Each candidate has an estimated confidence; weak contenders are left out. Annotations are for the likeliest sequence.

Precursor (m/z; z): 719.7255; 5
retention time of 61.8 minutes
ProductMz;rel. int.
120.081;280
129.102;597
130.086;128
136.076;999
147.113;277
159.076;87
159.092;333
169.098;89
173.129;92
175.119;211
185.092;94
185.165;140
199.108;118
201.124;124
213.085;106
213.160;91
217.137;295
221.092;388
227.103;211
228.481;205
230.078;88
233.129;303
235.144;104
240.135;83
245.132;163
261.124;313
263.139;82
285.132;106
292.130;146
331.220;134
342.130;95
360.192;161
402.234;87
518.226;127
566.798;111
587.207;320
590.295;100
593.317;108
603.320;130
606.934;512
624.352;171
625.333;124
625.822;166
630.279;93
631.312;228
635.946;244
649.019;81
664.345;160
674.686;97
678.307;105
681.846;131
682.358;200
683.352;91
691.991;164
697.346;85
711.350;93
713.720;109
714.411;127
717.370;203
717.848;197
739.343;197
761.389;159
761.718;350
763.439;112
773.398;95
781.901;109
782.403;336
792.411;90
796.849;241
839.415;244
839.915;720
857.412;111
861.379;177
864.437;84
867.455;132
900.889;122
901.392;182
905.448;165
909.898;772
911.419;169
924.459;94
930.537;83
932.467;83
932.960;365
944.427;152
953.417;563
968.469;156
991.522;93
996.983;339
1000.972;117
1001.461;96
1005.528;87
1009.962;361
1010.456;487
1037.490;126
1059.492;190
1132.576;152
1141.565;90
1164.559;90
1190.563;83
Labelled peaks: {"y1 +R": 175.119, "y5": 624.352, "y7 +KD": 867.455, "y9 +HQ": 1132.576, "y9²⁺": 566.798, "y12²⁺ +DDD": 739.343, "y13²⁺ +D": 796.849, "y14²⁺ +E": 861.379, "y15²⁺ +P": 909.898, "y15³⁺": 606.934, "y16²⁺ +S": 953.417, "y16³⁺": 635.946, "y17²⁺ +L": 1009.962, "y18²⁺ +V": 1059.492, "b2 +ML": 245.132, "b5 +ESG": 518.226, "b6 +L": 631.312, "b8 +PE": 857.412, "y15-H2O²⁺": 900.889, "y15-NH3²⁺": 901.392, "y16-H2O²⁺": 944.427, "y17-NH3²⁺": 1001.461, "a2": 217.137, "a6": 603.320, "internal PED": 342.130, "internal PYV": 360.192, "imm. Y": 136.076, "y17²⁺ isotope": 1010.456}
Putative peptide: MLESGLPEMNDPYVLSPEDDDDHQKDGKTYR, almost certain
Modifications: none
Elemental formula: C152H232N40O57S2
Theoretical neutral mass: 3593.5926 Da
Error: -0.4 ppm
Share of listed intensity explained: 38%
Bonds covered: 15 of 30
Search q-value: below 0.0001
Species: Homo sapiens
Precursor neutral mass: 3593.591 Da
Order taken from the database: M1-L2, E3-G5, P7-E8, M9-Y13, H23-Q24, K25-D26, G27-Y30

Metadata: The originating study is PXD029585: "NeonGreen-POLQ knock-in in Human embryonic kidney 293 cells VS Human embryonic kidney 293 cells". Origin (species): Homo sapiens. Experimental condition: strain: HEK-293T; material: nuclear extract; extract: mNeonGreen-Trap immunoprecipitation. Digestion enzyme: trypsin. Acquired on Orbitrap Exploris 480 with HCD.